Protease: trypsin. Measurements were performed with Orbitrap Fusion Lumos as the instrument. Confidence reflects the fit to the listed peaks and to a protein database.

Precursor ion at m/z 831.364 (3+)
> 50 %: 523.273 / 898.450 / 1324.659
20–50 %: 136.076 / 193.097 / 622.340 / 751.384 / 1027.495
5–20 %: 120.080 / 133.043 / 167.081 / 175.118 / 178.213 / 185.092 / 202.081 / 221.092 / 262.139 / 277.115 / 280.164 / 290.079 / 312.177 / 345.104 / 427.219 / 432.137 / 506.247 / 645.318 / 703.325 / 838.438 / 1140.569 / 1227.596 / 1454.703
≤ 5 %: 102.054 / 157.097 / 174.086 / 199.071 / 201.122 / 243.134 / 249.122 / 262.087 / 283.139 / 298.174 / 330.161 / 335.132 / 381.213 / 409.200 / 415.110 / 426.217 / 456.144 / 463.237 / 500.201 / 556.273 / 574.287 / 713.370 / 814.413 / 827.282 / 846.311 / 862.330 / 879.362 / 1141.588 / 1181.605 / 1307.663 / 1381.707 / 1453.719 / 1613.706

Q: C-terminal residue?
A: Arginine, R.

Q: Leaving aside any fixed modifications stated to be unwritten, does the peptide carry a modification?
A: Yes, specifically carbamidomethylation on C9.

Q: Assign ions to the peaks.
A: 102.054 -> imm(E) | 120.080 -> imm(F) | 133.043 -> imm(C(cam)) | 136.076 -> imm(Y) | 157.097 -> internal PS-CO | 167.081 -> internal PS-H2O | 174.086 -> internal NS-CO | 175.118 -> y_1 | 185.092 -> internal PS | 193.097 -> a_2 | 201.122 -> internal SL | 202.081 -> internal NS | 221.092 -> b_2 | 243.134 -> internal LE | 249.122 -> internal EF-CO | 262.087 -> internal C[Carbamidomethyl]E-CO | 262.139 -> y_4 2+ | 277.115 -> internal EF | 280.164 -> internal PSL-H2O | 290.079 -> internal C[Carbamidomethyl]E | 298.174 -> internal PSL | 312.177 -> y_2 | 335.132 -> b_3 | 345.104 -> internal DDN | 409.200 -> y_3-NH3 | 426.217 -> y_3 | 427.219 -> internal EPSL | 432.137 -> internal NSDD | 506.247 -> y_4-NH3 | 523.273 -> y_4 | 574.287 -> internal PSLEF | 622.340 -> y_5 | 703.325 -> internal PSLEFE | 751.384 -> y_6 | 862.330 -> b_8-NH3 | 879.362 -> b_8 | 898.450 -> y_7 | 1027.495 -> y_8 | 1140.569 -> y_9 | 1227.596 -> y_10 | 1324.659 -> y_11 | 1453.719 -> y_12 | 1613.706 -> y_13

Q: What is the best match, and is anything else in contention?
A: GYNSDDNLC[Carbamidomethyl]EPSLEFEVPNHR
Estimated confidence: very high
Other candidates: nothing close

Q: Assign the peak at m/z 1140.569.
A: Assignment for m/z 1140.569: y_9, i.e. the last 9 residues (LEFEVPNHR), charge 1+.

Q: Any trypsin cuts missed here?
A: No missed sites.

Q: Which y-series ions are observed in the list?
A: y1, y2, y3, y4, y5, y6, y7, y8, y9, y10, y11, y12 and y13.